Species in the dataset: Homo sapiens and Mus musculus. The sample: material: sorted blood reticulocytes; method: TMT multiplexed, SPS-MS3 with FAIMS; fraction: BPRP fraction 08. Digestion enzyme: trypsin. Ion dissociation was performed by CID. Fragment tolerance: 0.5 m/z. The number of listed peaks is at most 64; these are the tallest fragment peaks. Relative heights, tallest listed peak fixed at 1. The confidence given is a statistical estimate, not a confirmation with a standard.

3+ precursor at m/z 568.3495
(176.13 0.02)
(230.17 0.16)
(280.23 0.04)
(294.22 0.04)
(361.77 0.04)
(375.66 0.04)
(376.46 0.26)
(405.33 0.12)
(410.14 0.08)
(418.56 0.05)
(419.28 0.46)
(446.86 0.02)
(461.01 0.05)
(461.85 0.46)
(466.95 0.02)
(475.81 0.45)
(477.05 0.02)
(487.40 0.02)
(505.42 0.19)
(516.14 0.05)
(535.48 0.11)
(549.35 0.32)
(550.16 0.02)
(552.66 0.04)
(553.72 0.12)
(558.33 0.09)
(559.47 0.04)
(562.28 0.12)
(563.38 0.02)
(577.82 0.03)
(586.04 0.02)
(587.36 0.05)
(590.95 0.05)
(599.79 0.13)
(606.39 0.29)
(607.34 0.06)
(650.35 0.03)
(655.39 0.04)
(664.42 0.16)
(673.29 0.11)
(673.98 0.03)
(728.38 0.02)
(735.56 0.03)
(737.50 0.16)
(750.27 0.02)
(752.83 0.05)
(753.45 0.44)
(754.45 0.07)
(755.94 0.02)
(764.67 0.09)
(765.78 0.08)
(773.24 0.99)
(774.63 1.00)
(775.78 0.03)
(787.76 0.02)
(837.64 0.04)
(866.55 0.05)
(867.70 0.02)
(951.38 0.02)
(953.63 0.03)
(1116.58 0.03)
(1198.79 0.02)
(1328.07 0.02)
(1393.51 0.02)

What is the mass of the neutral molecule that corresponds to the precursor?
Neutral mass: 1702.027 Da; formula: (m/z − 1.00728) × 3.

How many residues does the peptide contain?
The peptide has 8 residues.

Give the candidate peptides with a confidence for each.
#1 (tmt)-K(tmt)YSIFTEK(tmt), probability 99%

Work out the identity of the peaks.
376.46 -> y1, 505.42 -> y2, 606.39 -> y3, 753.45 -> y4, 866.55 -> y5, 953.63 -> y6, 1116.58 -> y7, 587.36 -> b1, 294.22 -> b1++, 837.64 -> b3, 419.28 -> b3++, 475.81 -> b4++, 549.35 -> b5++, 1198.79 -> b6, 599.79 -> b6++, 664.42 -> b7++, 487.40 -> y2-H2O, 735.56 -> y4-H2O, 466.95 -> b4-H2O++, 590.95 -> b6-H2O++, 655.39 -> b7-H2O++, 607.34 -> y3 isotope, 754.45 -> y4 isotope, 867.70 -> y5 isotope

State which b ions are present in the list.
b1, b3, b4, b5, b6 and b7.

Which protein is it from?
Cysteine protease ATG4B (ATG4B, Q9Y4P1, Homo sapiens), residues 32 to 39 (other genes whose proteins hold it: 1).

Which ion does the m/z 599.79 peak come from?
The identity of the m/z 599.79 peak is b6++: the first 6 residues (KYSIFT), charge 2+.

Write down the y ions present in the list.
y1, y2, y3, y4, y5, y6 and y7.